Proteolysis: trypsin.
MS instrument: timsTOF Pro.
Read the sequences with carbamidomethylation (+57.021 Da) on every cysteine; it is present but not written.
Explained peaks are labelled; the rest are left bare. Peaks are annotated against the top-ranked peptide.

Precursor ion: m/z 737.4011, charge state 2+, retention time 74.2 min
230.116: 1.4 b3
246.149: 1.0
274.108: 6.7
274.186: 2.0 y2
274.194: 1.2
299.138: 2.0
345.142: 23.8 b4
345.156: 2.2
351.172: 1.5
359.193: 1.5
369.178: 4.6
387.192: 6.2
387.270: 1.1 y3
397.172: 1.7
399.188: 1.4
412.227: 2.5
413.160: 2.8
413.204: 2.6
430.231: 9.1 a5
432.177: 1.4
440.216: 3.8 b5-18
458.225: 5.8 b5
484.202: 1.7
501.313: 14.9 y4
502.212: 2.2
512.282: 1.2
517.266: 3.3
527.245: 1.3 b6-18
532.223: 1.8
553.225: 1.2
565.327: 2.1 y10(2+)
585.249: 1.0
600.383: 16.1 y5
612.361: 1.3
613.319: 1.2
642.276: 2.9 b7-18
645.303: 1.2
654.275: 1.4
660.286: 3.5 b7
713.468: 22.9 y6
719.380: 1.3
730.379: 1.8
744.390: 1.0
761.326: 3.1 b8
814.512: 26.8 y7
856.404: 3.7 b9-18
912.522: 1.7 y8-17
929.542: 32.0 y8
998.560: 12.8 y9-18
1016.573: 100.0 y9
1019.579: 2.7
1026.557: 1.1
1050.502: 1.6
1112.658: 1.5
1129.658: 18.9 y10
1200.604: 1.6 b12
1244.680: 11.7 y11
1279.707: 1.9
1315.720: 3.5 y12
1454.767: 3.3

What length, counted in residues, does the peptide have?
A total of 14 residues.

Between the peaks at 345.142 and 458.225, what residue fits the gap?
The residue matching the gap of 113.083 is leucine or isoleucine (L/I), residue mass 113.084.

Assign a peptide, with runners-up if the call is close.
ASADISDTIVNIVR, probability 99%

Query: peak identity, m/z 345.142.
The ion b4 accounts for m/z 345.142: the first 4 residues (ASAD), charge 1+.